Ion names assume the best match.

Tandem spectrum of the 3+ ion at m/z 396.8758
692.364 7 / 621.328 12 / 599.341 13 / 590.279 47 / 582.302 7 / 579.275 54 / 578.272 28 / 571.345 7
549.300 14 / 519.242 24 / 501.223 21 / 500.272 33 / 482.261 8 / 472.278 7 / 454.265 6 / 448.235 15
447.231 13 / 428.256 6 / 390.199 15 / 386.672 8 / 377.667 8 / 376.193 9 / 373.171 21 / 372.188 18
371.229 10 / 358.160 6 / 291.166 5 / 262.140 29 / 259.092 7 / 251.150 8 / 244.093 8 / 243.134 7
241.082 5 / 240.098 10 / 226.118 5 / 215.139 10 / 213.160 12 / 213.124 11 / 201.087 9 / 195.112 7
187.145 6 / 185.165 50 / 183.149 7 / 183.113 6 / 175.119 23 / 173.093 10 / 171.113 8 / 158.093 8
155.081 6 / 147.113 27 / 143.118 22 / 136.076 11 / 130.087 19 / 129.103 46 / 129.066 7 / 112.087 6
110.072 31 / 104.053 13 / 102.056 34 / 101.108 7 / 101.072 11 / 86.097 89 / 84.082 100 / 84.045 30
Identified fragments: 147.113 y1+ +K, 262.140 y2+ +D, 390.199 y3+ +Q, 519.242 y4+ +E, 590.279 y5+ +A, 371.229 b3+ +KIE, 500.272 b4+ +E, 599.341 b5+ +V, 129.103 y1-H2O+, 130.087 y1-NH3+, 372.188 y3-H2O+, 373.171 y3-NH3+, 482.261 b4-H2O+, 291.166 b5-H2O++, 101.108 a1+, 472.278 a4+, 571.345 a5+, 358.160 internal EEV, 84.045 imm(E-H2O), 84.082 imm(K-NH3), 86.097 imm(L/I), 101.072 imm(Q), 102.056 imm(E)
Ranked matches:
- KIEEVAEQDK | 99%
Modifications: none | Chemical formula: C50H85N13O20 | Calculated mass: 1187.6034 Da | Matched intensity: 54% | Backbone bonds with an ion: 7 of 9 | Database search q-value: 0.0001

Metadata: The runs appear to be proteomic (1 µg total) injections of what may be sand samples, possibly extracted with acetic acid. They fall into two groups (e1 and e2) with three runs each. Proteins were cut into peptides with trypsin. Ion dissociation was performed by HCD.